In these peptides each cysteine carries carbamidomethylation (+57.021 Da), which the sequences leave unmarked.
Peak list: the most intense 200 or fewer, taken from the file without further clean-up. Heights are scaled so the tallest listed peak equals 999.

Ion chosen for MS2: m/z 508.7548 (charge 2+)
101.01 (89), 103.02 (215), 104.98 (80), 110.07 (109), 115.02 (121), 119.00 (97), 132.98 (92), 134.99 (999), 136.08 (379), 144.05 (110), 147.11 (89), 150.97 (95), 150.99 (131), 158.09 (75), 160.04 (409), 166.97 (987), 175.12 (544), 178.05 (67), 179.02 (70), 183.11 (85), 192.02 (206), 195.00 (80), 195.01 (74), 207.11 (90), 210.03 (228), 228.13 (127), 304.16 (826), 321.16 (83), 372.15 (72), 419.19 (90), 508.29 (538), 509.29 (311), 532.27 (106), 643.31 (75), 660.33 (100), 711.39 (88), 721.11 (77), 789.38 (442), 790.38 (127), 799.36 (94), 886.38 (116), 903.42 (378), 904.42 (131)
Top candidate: INEQIDER (prob. 99%)
Mods: none
Share of listed intensity explained: 34%
Backbone bonds with an ion: 7 of 7
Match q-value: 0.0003
Source protein: Midasin (Mdn1, A2ANY6)
Protein's organism: Mus musculus
Observed mass: 1015.495 Da
Residues whose order the peaks leave open: none
Fragment ions:
y(1)-NH3	158.09
y(1)	175.12
b(2)	228.13
y(2)	304.16
NEQ internal	372.15
y(3)	419.19
y(4)	532.27
y(5)-NH3	643.31
y(5)	660.33
y(6)	789.38
y(6) isotope	790.38
y(7)-NH3	886.38
y(7)	903.42
y(7) isotope	904.42

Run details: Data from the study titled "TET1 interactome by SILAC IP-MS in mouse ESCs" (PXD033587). Origin (species): Mus musculus. Conditions of this sample: material: embryonic stem cells; silac mix: Tet1 FLAG IP (light) vs empty vector IP (heavy). Digestion of the proteins employed trypsin. MS instrument: LTQ Orbitrap Velos | fragmentation: HCD.